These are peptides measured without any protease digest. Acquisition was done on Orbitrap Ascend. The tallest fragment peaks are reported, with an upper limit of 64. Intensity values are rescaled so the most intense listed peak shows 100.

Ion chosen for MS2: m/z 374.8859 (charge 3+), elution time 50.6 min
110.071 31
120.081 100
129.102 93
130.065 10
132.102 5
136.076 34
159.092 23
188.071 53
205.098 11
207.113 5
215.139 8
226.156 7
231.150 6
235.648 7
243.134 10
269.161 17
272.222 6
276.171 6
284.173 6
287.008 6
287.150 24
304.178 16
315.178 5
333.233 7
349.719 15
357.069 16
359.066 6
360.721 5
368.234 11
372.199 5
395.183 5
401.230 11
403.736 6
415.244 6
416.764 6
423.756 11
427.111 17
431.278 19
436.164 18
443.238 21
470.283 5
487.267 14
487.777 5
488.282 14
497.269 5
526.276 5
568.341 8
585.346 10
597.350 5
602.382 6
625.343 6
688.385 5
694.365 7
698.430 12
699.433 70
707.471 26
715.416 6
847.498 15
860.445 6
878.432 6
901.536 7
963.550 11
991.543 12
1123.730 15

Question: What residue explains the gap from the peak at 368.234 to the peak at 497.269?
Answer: The observed gap, 129.035, agrees with the residue mass of glutamate (E), 129.043.

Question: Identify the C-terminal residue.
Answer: Leucine or isoleucine (L/I)

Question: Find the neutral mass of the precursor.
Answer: First m/z − 1.00728, then × 3: 1121.636 Da.

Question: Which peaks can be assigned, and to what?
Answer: y1 +L = 132.102, y2 +H = 269.161, y3 +V = 368.234, y4 +E = 497.269, y8++ = 488.282, b2 +FR = 304.178, b3 +P = 401.230, b8 = 991.543, b2-NH3 = 287.150, b8-H2O++ = 487.267, a8 = 963.550, Imm-H = 110.071, Imm-F = 120.081

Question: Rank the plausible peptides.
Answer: FRPPKEVHL
Probability correct: 0.99

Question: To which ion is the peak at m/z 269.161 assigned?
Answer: m/z 269.161: y2, the last 2 residues (HL), charge 1+.

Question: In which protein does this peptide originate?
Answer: Intermembrane lipid transfer protein VPS13A (VPS13A, Q96RL7), residues 605 to 613.

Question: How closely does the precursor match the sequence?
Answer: By calculation the m/z is 374.8855, which means an error of +1.2 ppm.

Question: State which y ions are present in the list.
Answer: y1, y2, y3, y4 and y8.